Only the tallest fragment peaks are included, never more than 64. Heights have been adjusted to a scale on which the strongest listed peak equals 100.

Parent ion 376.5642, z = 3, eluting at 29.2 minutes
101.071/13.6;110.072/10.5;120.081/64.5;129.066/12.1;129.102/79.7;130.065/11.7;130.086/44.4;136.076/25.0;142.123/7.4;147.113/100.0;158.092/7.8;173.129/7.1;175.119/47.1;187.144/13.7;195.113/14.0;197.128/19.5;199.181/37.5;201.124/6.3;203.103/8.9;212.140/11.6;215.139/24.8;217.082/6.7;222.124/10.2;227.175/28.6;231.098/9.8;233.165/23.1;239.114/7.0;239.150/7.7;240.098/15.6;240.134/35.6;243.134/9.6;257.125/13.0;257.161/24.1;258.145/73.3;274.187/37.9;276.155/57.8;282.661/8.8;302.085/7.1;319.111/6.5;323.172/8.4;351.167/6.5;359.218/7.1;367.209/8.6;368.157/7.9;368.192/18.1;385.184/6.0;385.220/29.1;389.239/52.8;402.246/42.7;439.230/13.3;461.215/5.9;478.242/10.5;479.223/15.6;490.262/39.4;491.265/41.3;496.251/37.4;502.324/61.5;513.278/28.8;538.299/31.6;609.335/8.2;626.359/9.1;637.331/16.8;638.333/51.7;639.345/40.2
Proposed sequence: KQQQILLEK (almost certain, 99%)
Formula: C50H90N14O15
Monoisotopic mass: 1126.6710 Da
Mass error: -0.2 ppm
Intensity explained: 56%
Bond coverage: 7 of 8
Organism: Homo sapiens
Measured neutral mass: 1126.671 Da
Order taken from the database: K1-Q2
Fragment annotation:
y1: 147.113
y2: 276.155
y3: 389.239
y4: 502.324
b2: 257.161
b3: 385.220
b4: 513.278
b5: 626.359
y1-H2O: 129.102
y1-NH3: 130.086
y2-H2O: 258.145
b2-H2O: 239.150
b2-NH3: 240.134
b2-H2O++: 120.081
b3-H2O: 367.209
b3-NH3: 368.192
b4-NH3: 496.251
b5-NH3: 609.335
int(IL-CO): 199.181
int(LE-CO): 215.139
int(IL): 227.175
int(LE): 243.134
int(QQ): 257.125
int(QQQ): 385.184
immonium Q: 101.071

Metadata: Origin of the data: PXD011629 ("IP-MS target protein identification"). Conditions of this sample: material: SDS-PAGE gel band of immunoprecipitate; treatment: immunoprecipitation with monoclonal antibody; extract: antibody pull-down, in-gel digest. Protease used: trypsin. MS/MS fragmentation: HCD.